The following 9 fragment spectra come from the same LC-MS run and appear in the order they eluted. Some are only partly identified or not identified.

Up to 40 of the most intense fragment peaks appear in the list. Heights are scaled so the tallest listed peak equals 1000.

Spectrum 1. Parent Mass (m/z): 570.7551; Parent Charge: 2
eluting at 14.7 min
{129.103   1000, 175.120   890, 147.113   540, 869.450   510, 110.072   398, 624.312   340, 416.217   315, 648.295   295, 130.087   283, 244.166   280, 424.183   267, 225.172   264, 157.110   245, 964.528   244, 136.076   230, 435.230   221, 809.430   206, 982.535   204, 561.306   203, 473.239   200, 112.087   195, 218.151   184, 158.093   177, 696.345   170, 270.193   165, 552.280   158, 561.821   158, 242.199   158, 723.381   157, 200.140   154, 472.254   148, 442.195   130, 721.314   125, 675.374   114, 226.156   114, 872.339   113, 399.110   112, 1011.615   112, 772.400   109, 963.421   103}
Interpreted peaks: none made
Call: no confident match

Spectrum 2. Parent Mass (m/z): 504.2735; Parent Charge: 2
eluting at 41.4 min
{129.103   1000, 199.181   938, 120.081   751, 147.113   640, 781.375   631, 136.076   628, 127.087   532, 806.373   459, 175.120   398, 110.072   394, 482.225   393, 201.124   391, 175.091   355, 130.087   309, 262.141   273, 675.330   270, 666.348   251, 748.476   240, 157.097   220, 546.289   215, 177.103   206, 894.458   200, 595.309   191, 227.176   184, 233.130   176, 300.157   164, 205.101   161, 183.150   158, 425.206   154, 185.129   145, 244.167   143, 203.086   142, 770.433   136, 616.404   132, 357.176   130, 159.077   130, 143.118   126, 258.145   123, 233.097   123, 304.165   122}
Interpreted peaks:
* 147.113 = y1 +K
* 262.141 = y2 +D
* 425.206 = y3 +Y
* 482.225 = y4 +G
* 595.309 = y5 +L
* 666.348 = y6 +A
* 781.375 = y7 +D
* 894.458 = y8 +L
* 227.176 = b2 +LL
* 129.103 = y1-H2O
* 130.087 = y1-NH3
* 199.181 = a2
* 300.157 = internal LDA
* 357.176 = internal DALG
* 136.076 = imm Y
Call: LLDALGYDK
Confidence: near certain

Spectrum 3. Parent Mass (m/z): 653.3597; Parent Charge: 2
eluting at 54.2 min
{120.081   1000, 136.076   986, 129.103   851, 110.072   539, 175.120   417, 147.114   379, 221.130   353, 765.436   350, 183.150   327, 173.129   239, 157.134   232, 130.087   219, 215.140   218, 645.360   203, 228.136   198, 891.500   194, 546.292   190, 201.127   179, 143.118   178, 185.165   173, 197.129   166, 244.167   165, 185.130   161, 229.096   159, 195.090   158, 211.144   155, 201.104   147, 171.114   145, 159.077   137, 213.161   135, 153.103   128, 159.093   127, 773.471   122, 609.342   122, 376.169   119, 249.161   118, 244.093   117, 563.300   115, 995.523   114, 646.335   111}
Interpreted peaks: none made
Call: no confident match

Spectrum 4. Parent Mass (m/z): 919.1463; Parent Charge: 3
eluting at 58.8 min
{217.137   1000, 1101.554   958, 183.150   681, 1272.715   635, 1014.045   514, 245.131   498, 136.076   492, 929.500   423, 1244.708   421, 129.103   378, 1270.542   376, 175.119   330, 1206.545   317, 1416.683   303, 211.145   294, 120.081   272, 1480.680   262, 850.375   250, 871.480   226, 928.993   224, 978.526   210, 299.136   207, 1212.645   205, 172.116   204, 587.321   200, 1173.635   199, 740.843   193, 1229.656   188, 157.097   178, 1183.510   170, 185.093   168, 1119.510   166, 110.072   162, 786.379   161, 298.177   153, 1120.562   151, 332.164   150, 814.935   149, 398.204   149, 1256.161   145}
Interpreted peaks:
* 175.119 = y1 +R
* 1101.554 = y9
* 1229.656 = y10 +K
* 814.935 = y14^2
* 871.480 = y15^2 +I
* 928.993 = y16^2 +D
* 978.526 = y17^2 +V
* 1014.045 = y18^2 +A
* 1212.645 = y22^2
* 1256.161 = y23^2 +S
* 245.131 = b2 +MI
* 332.164 = b3 +S
* 217.137 = a2
* 157.097 = internal SP-CO
* 185.093 = internal SP
* 298.177 = internal ISP
* 299.136 = internal PSN
* 398.204 = internal PSNV
* 110.072 = imm H
* 136.076 = imm Y
* 929.500 = y16^2 isotope
Call: MISPSNVAVDIGQTLKPHEYIGMVR
Confidence: very likely

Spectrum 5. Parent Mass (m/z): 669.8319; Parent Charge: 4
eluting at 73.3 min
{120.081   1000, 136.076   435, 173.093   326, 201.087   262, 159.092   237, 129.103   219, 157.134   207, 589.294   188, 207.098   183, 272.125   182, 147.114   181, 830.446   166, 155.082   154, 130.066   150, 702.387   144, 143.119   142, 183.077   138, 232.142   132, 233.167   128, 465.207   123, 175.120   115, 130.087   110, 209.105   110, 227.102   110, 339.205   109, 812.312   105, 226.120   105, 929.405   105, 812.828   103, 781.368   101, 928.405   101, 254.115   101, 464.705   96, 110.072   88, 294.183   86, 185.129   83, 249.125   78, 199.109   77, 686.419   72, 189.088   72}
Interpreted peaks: none made
Call: none found

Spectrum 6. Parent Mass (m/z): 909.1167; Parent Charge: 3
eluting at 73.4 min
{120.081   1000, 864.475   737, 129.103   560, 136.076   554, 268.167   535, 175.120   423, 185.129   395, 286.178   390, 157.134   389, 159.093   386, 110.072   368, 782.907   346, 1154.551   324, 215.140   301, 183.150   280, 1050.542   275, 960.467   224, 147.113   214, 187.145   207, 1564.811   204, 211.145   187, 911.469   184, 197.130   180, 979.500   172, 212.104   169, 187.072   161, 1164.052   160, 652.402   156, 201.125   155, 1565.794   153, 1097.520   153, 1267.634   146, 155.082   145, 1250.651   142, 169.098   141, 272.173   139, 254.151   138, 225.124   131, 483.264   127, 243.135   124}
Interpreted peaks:
* 175.120 = y1 +R
* 864.475 = y8
* 979.500 = y9 +D
* 1050.542 = y10 +A
* 1250.651 = y12 +TV
* 1164.052 = y22^2
* 185.129 = b2 +AI
* 286.178 = b3 +T
* 652.402 = b7
* 268.167 = b3-H2O
* 157.134 = a2
* 254.151 = internal PGV
* 110.072 = imm H
Call: AITLPGVGEIMDMM[Oxidation]TVADPDAVHAVR
Confidence: long shot
Runners-up: AITLPGVGEIMDM[Oxidation]MTVADPDAVHAVR, long shot; AITLPGVGEIM[Oxidation]DMMTVADPDAVHAVR, long shot
The site of the modification is ambiguous.

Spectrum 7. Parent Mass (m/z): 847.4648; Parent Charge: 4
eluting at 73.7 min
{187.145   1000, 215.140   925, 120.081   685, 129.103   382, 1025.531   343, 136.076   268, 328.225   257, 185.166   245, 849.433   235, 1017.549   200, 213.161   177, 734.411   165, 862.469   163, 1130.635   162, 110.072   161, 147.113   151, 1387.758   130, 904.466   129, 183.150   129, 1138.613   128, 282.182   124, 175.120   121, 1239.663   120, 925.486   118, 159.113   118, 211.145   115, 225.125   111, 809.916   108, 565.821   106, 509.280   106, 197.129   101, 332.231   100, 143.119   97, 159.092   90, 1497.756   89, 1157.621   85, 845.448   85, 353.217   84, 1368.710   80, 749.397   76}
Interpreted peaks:
* 147.113 = y1 +K
* 332.231 = y3 +GK
* 734.411 = y7
* 862.469 = y8 +Q
* 1025.531 = y9 +Y
* 1138.613 = y10 +L
* 1239.663 = y11 +T
* 1368.710 = y12 +E
* 1497.756 = y13 +E
* 925.486 = y26^3
* 215.140 = b2 +TL
* 328.225 = b3 +L
* 129.103 = y1-H2O
* 845.448 = y8-NH3
* 197.129 = b2-H2O
* 187.145 = a2
* 185.166 = internal LV-CO
* 213.161 = internal LV
* 110.072 = imm H
* 120.081 = imm F
* 136.076 = imm Y
Call: TLLVSVPGLGNHISGAILFEETLYQSTVDGKK
Confidence: very likely

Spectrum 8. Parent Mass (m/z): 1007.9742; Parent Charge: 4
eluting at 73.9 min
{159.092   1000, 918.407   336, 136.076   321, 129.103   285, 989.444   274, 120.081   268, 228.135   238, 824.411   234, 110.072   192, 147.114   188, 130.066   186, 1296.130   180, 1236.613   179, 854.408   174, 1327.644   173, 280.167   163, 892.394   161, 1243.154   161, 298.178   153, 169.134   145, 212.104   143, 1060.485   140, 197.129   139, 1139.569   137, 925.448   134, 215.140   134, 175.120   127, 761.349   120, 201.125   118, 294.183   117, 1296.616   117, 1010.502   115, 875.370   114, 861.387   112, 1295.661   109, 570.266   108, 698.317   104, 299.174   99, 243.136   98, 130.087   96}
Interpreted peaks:
* 147.114 = y1 +K
* 294.183 = y2 +F
* 570.266 = y4 +EM[Oxidation]
* 698.317 = y5 +Q
* 861.387 = y6 +Y
* 918.407 = y7 +G
* 1060.485 = y9 +AA
* 1327.644 = y23^2
* 228.135 = b2 +LN
* 299.174 = b3 +A
* 761.349 = b7
* 892.394 = b8 +M
* 989.444 = b9 +P
* 129.103 = y1-H2O
* 130.087 = y1-NH3
* 854.408 = y7-CH4SO
* 925.448 = y8-CH4SO
* 875.370 = b8-NH3
* 169.134 = internal PV-CO
* 197.129 = internal PV
* 201.125 = internal VT
* 212.104 = internal PN
* 280.167 = internal PVT-H2O
* 298.178 = internal PVT
* 110.072 = imm H
* 120.081 = imm F
* 136.076 = imm Y
* 159.092 = imm W
Call: LNATTEMMPVTWPNFTNIHPFAPTEQAAGYQEM[Oxidation]FK
Confidence: very likely

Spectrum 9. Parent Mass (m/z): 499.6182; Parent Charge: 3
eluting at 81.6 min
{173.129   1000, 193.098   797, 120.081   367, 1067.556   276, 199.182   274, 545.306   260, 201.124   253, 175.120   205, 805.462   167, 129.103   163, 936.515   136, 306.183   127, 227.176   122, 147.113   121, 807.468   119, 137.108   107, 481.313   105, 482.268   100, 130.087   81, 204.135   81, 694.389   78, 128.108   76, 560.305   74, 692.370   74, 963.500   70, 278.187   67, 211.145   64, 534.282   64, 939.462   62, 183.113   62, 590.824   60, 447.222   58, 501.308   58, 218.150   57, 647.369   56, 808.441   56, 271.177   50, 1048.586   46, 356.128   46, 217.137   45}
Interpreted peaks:
* 147.113 = y1 +K
* 204.135 = y2 +G
* 1067.556 = b9
* 129.103 = y1-H2O
* 130.087 = y1-NH3
* 217.137 = a2
* 120.081 = imm F
Call: FPPIQNLEQIIGK
Confidence: toss-up
Runners-up: LSNASTVLKTSTFK, long shot
The fragments do not clearly separate these candidates.

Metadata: Proteolysis: trypsin. MS2 fragmentation method: HCD.